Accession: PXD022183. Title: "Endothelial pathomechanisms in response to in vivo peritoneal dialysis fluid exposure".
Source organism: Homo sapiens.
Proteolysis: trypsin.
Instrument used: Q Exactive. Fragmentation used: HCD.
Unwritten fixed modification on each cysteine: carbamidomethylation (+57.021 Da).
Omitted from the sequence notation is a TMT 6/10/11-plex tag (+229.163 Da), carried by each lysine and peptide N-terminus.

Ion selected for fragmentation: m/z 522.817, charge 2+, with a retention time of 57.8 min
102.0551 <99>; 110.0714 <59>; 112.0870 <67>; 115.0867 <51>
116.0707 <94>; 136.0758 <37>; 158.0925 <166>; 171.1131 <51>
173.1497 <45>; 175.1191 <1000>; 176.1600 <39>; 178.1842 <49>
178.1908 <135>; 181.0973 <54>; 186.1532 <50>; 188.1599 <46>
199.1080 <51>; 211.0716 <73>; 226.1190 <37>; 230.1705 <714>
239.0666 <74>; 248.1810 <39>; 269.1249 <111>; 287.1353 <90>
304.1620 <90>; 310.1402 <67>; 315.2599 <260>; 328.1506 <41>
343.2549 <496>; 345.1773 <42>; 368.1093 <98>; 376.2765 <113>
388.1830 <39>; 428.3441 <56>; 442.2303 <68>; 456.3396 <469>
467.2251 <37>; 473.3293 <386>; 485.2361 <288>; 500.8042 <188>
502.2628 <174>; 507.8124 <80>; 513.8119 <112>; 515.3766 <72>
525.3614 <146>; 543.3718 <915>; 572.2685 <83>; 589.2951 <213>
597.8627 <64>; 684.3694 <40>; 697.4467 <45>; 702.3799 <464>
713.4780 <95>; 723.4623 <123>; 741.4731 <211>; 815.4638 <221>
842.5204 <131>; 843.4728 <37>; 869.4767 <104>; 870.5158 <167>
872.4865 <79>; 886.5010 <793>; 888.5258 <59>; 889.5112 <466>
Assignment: LLSPTER
Chance of being right: 95%
Modified residues: only the fixed ones | Chemical formula: C43[13C]4H82N11[15N]O14 | Share of listed intensity explained: 65% | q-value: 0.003 | Protein match: Dipeptidyl peptidase 3 (DPP3, Q9NY33) | Neutral mass: 1043.619 Da | Stretches of unproven order: P4-T5
Peak identities: 175.1191 (y1); 543.3718 (b3); 230.1705 (intact tag); 343.2549 (b1); 456.3396 (b2); 702.3799 (y6); 485.2361 (y4-NH3); 315.2599 (a1); 589.2951 (y5); 741.4731 (b5); 502.2628 (y4); 870.5158 (b6); 158.0925 (y1-NH3); 525.3614 (b3-H2O); 842.5204 (a6); 723.4623 (b5-H2O); 513.8119 (parent-H2O²⁺); 102.0551 (immonium E); 713.4780 (a5); 287.1353 (y2-NH3); 304.1620 (y2); 572.2685 (y5-NH3); 515.3766 (a3); 310.1402 (int(PTE-H2O)); 112.0870 (immonium R-NH3); 428.3441 (a2); 181.0973 (int(PT-H2O)); 199.1080 (int(PT)); 171.1131 (int(PT-CO)); 328.1506 (int(PTE)); 684.3694 (y6-H2O); 388.1830 (y3-NH3)